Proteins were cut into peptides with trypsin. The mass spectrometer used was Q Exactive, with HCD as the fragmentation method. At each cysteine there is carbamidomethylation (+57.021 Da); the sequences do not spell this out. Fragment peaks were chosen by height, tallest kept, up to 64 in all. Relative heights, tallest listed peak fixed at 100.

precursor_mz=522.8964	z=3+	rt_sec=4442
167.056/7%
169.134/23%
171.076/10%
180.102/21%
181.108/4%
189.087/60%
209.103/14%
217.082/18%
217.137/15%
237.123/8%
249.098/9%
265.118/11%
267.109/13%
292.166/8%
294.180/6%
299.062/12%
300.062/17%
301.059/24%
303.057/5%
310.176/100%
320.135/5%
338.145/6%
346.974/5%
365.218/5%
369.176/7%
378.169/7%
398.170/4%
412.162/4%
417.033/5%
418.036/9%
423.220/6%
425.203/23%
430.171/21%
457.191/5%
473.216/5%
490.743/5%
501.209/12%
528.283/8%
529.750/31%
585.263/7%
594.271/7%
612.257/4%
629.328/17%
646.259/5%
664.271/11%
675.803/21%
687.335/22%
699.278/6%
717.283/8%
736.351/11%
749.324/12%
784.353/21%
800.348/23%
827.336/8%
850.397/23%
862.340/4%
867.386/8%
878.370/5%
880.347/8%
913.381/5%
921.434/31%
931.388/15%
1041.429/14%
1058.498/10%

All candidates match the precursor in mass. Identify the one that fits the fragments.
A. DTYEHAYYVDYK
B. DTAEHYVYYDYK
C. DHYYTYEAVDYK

A fits best. Number of matched b and y ions: 12 for A, 6 for B and 2 for C.

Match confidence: 99%
Annotated peaks: 310.176 y2, 425.203 y3, 687.335 y5, 850.397 y6, 921.434 y7, 1058.498 y8, 529.750 y8++, 594.271 y9++, 675.803 y10++, 217.082 b2, 717.283 b6, 880.347 b7, 292.166 y2-H2O, 585.263 y9-H2O++, 699.278 b6-H2O, 862.340 b7-H2O, 189.087 a2, 181.108 HA-CO internal, 209.103 HA internal, 237.123 TY-CO internal, 249.098 EH-H2O internal, 265.118 TY internal, 267.109 EH internal, 320.135 EHA-H2O internal, 338.145 EHA internal, 378.169 YVD internal, 398.170 AYY internal, 412.162 YEH-H2O internal, 430.171 YEH internal, 501.209 YEHA internal